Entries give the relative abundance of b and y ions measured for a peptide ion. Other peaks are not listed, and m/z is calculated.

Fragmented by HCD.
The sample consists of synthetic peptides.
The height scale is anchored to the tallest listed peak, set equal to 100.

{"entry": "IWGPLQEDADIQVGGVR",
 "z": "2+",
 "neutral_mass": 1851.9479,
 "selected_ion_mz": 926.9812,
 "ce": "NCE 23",
 "mzs": [175.119, 274.187, 300.171, 331.209, 357.192, 388.230, 454.245, 487.299, 567.329, 615.357, 643.820, 695.388, 700.362, 728.441, 748.889, 777.400, 824.430, 843.468, 870.439, 914.505, 939.457, 1010.494, 1029.532, 1125.521, 1158.575, 1238.605, 1286.634, 1366.664, 1399.718, 1465.732, 1496.770, 1553.792],
 "intensities": [4, 1, 9, 3, 4, 16, 1, 7, 5, 11, 2, 9, 1, 7, 32, 100, 6, 6, 22, 7, 4, 2, 12, 3, 18, 3, 7, 1, 1, 3, 3, 6],
 "label": ["y1", "y2", "b2", "y3", "b3", "y4", "b4", "y5", "b5", "y6", "y12++", "b6", "y13++", "y7", "y14++", "y15++", "b7", "y8", "y16++", "y9", "b8", "b9", "y10", "b10", "y11", "b11", "y12", "b12", "y13", "b13", "y14", "y15"]}

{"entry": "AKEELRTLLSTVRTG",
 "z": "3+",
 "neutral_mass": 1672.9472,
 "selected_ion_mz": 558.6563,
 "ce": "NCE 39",
 "mzs": [177.087, 200.139, 329.182, 333.188, 432.257, 533.304, 552.330, 608.872, 620.336, 673.394, 733.420, 737.915, 801.962, 828.457, 846.504, 947.552],
 "intensities": [3, 7, 3, 3, 5, 6, 3, 31, 22, 26, 13, 100, 6, 1, 5, 8],
 "label": ["y2", "b2", "b3", "y3", "y4", "y5", "y10++", "y11++", "y6", "y12++", "y7", "y13++", "y14++", "b7", "y8", "y9"]}

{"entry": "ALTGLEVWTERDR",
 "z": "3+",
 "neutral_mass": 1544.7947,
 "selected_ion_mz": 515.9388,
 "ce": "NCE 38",
 "mzs": [175.119, 185.128, 431.712, 481.246, 545.767, 602.309, 630.820, 681.344, 862.417],
 "intensities": [64, 31, 14, 31, 28, 21, 49, 100, 8],
 "label": ["y1", "b2", "y6++", "y7++", "y8++", "y9++", "y10++", "y11++", "y6"]}

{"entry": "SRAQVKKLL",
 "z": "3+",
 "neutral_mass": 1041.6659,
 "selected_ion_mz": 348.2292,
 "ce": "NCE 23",
 "mzs": [132.102, 222.122, 244.140, 245.186, 300.726, 315.178, 373.281, 399.751, 443.236, 456.293, 501.376, 542.305, 600.444, 670.399, 798.494],
 "intensities": [45, 8, 6, 5, 5, 6, 15, 70, 45, 100, 26, 21, 7, 47, 5],
 "label": ["y1", "b4++", "b2", "y2", "y5++", "b3", "y3", "b7++", "b4", "b8++", "y4", "b5", "y5", "b6", "b7"]}

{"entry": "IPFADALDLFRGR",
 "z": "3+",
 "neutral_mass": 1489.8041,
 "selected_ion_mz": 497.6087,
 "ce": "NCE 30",
 "mzs": [175.119, 211.144, 232.140, 324.701, 358.213, 382.214, 438.756, 474.275, 531.788, 567.307, 615.314, 640.841, 648.394, 689.367, 763.421, 876.505, 947.542],
 "intensities": [1, 5, 1, 19, 1, 1, 2, 27, 20, 77, 1, 100, 5, 56, 1, 1, 1],
 "label": ["y1", "b2", "y2", "y5++", "b3", "y6++", "y7++", "y8++", "y9++", "y10++", "b6", "y11++", "y5", "y12++", "y6", "y7", "y8"]}

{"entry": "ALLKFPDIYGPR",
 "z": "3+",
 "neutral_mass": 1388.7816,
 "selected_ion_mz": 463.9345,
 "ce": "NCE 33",
 "mzs": [175.119, 185.128, 246.632, 272.172, 298.213, 329.193, 409.214, 426.307, 482.748, 492.257, 546.795, 573.376, 603.338, 605.341, 720.367, 785.456, 817.420, 898.540, 964.489, 1092.584],
 "intensities": [25, 24, 7, 13, 7, 69, 11, 6, 5, 100, 6, 24, 3, 28, 13, 23, 71, 10, 49, 3],
 "label": ["y1", "b2", "y4++", "y2", "b3", "y3", "y7++", "b4", "y8++", "y4", "y9++", "b5", "y10++", "y5", "y6", "b7", "y7", "b8", "y8", "y9"]}

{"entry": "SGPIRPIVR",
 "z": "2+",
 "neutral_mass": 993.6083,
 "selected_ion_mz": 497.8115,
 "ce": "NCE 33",
 "mzs": [145.061, 175.119, 242.114, 256.153, 425.785, 454.295, 484.324, 511.299, 721.436, 820.504],
 "intensities": [4, 100, 12, 6, 8, 6, 57, 18, 22, 36],
 "label": ["b2", "y1", "b3", "b5++", "y7++", "y8++", "y4", "b5", "b7", "b8"]}

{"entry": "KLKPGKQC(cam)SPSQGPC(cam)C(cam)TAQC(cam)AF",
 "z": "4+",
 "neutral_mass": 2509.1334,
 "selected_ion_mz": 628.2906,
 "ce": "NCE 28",
 "mzs": [166.086, 237.123, 242.186, 370.281, 397.154, 447.243, 466.250, 498.601, 551.945, 606.332, 638.971, 662.650, 670.361, 698.872, 705.336, 758.680, 782.359, 827.414, 907.429, 957.953, 993.471, 1057.501],
 "intensities": [100, 23, 5, 5, 10, 8, 12, 5, 7, 5, 15, 23, 32, 29, 19, 17, 10, 10, 7, 12, 23, 5],
 "label": ["y1", "y2", "b2", "b3", "y3", "b12+++", "b13+++", "b14+++", "b15+++", "b11++", "b17+++", "b18+++", "b12++", "b13++", "b19+++", "b20+++", "b21+++", "b15++", "b16++", "b17++", "b18++", "b19++"]}